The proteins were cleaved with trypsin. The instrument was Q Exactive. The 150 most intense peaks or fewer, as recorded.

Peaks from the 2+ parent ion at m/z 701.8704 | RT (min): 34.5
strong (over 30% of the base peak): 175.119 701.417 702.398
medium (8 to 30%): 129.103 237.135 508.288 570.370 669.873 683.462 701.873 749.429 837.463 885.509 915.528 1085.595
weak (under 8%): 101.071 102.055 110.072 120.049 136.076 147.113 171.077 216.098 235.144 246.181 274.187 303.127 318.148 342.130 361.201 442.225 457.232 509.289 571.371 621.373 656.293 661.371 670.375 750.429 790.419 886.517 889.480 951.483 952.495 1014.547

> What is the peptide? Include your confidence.
IGM[Oxidation]AESDLGPLKR
Conf.: 0.99
Other possibilities: none

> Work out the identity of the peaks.
y_1 (175.119), y_8 (885.509), p²⁺ (701.873), y_5 (570.370), y_6 (683.462), p-CH4SO²⁺ (669.873), y_10 (1085.595), b_3 (318.148), p-CH4SO²⁺ M+1 (670.375), y_8 M+1 (886.517), y_9 (1014.547), b_7-CH4SO (656.293), y_5 M+1 (571.371), imm(E) (102.055)
Probably co-isolated: STNM[Oxidation]DSGAIAYVR/2 at m/z 700.83, with y_2 (274.187), b_3 (303.127), y_4 (508.288), y_5 (621.373), y_7 (749.429), y_9 (951.483)